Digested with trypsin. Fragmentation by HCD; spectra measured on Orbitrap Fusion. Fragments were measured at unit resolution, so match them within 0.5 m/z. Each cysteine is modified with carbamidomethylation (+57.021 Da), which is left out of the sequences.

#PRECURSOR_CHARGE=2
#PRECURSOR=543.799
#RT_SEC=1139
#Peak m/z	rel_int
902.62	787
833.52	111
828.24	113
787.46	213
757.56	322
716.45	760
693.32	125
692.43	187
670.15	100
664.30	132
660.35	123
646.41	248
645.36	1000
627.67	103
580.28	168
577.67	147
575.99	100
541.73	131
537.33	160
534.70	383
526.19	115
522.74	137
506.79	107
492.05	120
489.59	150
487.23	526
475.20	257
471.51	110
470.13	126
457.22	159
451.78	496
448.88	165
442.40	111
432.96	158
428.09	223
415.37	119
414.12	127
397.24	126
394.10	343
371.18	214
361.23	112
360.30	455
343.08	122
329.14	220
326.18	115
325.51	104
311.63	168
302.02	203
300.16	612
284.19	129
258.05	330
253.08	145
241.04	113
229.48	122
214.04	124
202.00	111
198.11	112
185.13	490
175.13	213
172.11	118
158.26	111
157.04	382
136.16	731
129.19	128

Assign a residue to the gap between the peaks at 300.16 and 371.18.
Between the peaks lies a gap of 71.02, matching alanine (A), for which the residue mass is 71.04.

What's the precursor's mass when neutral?
A neutral mass of 1085.583 Da follows from (m/z − 1.00728) × 2.

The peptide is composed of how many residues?
Its length is 11 residues.

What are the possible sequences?
LADAAGLDGKR
P(correct): 99%
Could also be: none

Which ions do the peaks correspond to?
| m/z | ion |
|---|---|
| 157.04 | a2 or y1-18 |
| 175.13 | y1 |
| 185.13 | b2 |
| 300.16 | b3 |
| 360.30 | y3 |
| 361.23 | y3 13C |
| 371.18 | b4 |
| 394.10 | y8(2+) |
| 451.78 | y9(2+) |
| 475.20 | y4 |
| 487.23 | y10(2+) |
| 534.70 | parent-18(2+) |
| 645.36 | y6 |
| 646.41 | y6 13C |
| 716.45 | y7 |
| 787.46 | y8 |
| 902.62 | y9 |